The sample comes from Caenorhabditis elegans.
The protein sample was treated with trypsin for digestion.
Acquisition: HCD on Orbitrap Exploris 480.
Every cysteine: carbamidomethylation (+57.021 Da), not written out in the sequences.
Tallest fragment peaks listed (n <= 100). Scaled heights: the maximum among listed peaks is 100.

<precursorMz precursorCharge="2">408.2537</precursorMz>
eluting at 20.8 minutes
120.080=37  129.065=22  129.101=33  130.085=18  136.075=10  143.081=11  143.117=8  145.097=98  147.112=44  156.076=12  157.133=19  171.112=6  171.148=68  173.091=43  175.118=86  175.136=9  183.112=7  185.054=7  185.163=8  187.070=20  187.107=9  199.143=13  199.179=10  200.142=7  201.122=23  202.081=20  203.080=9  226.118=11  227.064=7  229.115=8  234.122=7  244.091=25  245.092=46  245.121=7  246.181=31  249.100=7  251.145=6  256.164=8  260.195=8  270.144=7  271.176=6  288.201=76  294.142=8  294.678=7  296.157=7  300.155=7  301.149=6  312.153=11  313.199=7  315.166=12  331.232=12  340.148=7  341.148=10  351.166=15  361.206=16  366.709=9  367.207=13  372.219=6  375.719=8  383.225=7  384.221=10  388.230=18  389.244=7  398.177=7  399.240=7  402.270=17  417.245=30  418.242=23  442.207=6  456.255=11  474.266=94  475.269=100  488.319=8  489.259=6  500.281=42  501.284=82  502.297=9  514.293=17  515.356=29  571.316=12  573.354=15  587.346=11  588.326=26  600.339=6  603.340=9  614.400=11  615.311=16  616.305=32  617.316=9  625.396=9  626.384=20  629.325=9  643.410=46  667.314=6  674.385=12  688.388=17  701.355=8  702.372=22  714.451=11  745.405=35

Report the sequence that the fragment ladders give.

The precursor m/z of 408.2537 at charge 2+ translates to a neutral mass of 814.493 Da.

y series read C-terminus first; origin at water plus a proton (19.018):
y1 147.112: +128.094 = K
y2 260.195: +113.083 = L/I
y3 331.232: +71.037 = A
y4 402.270: +71.038 = A
y5 515.356: +113.086 = L/I
y6 643.410: +128.054 = Q
y7 714.451: +71.041 = A
Whole peptide (MH+) minus the last y ion: 101.05 = T

Reading the b ions from the N-terminus, with a proton (1.007) as the start:
b2 173.091: +172.084 = perhaps A + T (order unknown)
b3 301.149: +128.058 = Q

For the matched peptide, TAQLAAIK, the calculated mass is 814.491 Da. Note that the steps do not separate L from I.

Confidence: firm, 99%
Fragment assignments:
129.101 → y1-H2O
130.085 → y1-NH3
145.097 → a2
147.112 → y1
173.091 → b2
260.195 → y2
301.149 → b3
331.232 → y3
399.240 → precursor-H2O^2+
402.270 → y4
515.356 → y5
626.384 → y6-NH3
643.410 → y6
714.451 → y7